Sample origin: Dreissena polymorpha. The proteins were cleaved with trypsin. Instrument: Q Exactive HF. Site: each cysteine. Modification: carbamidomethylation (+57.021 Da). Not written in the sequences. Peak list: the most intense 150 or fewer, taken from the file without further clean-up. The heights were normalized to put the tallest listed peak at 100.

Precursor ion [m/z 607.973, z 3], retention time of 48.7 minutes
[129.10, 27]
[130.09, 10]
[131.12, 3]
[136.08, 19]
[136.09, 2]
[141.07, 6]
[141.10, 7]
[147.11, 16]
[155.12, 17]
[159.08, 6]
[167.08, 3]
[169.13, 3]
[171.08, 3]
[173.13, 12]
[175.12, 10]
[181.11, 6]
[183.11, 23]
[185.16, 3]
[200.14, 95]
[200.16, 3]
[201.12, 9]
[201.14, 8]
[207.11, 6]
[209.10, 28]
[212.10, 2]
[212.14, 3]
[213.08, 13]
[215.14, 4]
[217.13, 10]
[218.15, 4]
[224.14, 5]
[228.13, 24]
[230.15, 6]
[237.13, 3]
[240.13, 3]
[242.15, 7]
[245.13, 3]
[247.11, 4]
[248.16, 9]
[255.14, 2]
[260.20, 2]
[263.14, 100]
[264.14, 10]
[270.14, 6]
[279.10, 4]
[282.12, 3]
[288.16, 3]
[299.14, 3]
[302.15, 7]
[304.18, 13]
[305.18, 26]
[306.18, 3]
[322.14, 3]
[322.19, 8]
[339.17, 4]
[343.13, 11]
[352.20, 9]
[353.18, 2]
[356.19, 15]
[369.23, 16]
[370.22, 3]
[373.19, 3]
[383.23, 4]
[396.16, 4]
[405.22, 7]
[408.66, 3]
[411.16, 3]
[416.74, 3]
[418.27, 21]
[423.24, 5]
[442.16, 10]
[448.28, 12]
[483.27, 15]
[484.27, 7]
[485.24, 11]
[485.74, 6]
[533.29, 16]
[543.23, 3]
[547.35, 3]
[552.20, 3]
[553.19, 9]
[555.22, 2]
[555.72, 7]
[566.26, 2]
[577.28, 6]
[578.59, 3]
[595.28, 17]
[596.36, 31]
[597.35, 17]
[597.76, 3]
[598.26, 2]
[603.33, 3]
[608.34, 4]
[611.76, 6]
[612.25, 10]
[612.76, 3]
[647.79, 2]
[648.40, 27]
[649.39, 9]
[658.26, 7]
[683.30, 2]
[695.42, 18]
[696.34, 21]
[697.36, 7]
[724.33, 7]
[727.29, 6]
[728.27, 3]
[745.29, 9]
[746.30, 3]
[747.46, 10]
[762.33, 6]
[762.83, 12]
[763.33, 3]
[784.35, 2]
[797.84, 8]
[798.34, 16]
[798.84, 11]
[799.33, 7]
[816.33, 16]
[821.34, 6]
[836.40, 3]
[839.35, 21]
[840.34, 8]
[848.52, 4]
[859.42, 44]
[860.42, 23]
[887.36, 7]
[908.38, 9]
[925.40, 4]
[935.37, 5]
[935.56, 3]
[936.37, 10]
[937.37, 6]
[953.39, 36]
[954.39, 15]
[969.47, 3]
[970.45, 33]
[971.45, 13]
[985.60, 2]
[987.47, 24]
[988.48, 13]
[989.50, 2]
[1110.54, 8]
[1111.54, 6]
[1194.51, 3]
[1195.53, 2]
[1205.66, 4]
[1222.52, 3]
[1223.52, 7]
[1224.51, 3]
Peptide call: SGHNFDSAASTVTVSLTK
Assignment confidence: almost certain, 99%
Modified residues: none
Formula: C77H124N22O29
Backbone bonds with an ion: 14 of 17
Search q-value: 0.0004
Organism: Dreissena polymorpha
Residues the ladder does not order: S1-H3, S15-L16
Peak assignments: y1 = 147.11; y2 = 248.16; y4 = 448.28; y5 = 547.35; y6 = 648.40; y7 = 747.46; y8 = 848.52; b3 = 282.12; b4 = 396.16; b5 = 543.23; b6 = 658.26; b7 = 745.29; b8 = 816.33; b8²⁺ = 408.66; b9 = 887.36; y1-H2O = 129.10; y1-NH3 = 130.09; y2-H2O = 230.15; y17-NH3²⁺ = 859.42; b7-H2O = 727.29; y6 13C = 649.39; b7 13C = 746.30